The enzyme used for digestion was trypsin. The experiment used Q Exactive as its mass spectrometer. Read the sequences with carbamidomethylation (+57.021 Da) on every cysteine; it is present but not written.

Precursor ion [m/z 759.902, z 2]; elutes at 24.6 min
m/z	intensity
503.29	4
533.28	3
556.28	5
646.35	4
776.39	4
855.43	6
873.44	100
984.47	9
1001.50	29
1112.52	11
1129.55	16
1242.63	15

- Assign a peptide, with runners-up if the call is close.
  * IYLQQPSGESQLR | 0.99

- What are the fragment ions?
  873.44 y_8; 1001.50 y_9; 1129.55 y_10; 1242.63 y_11; 1112.52 y_10-NH3; 984.47 y_9-NH3; 855.43 y_8-H2O; 556.28 y_10-H2O^2; 776.39 y_7; 503.29 y_4; 646.35 b_5

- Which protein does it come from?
  Classical AGP protein (At5g11680, Q9LYG2), residues 184 to 196; number of other genes with the same peptide: 1.

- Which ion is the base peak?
  The annotation at m/z 873.44 is y_8, which stands for the last 8 residues (PSGESQLR), charge 1+.

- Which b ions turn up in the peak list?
  b5.